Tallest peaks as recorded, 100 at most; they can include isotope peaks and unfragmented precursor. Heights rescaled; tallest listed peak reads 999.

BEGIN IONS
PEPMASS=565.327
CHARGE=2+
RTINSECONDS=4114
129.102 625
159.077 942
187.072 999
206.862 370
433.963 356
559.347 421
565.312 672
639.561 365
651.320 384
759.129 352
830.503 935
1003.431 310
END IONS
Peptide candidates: {"EGLSALVVDVK": 0.85}
Mods: none
Chemical formula: C50H88N12O17
Bond coverage: 3 of 10
Taxon: Homo sapiens
Stretches of unproven order: E1-G2, S4-L6, V7-K11
Fragment matches: 129.102 is y(1)-H2O; 159.077 is a(2); 187.072 is b(2); 559.347 is y(5); 830.503 is y(8)

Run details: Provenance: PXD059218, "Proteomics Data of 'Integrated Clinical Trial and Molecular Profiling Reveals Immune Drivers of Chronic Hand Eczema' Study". Sample: Homo sapiens. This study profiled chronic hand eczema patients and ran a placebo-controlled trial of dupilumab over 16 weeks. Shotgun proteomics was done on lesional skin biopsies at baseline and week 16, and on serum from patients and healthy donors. Conditions of this sample: material: skin. The protein sample was treated with trypsin for digestion. Peptides were fragmented with HCD and the spectra were recorded on Orbitrap Exploris 480.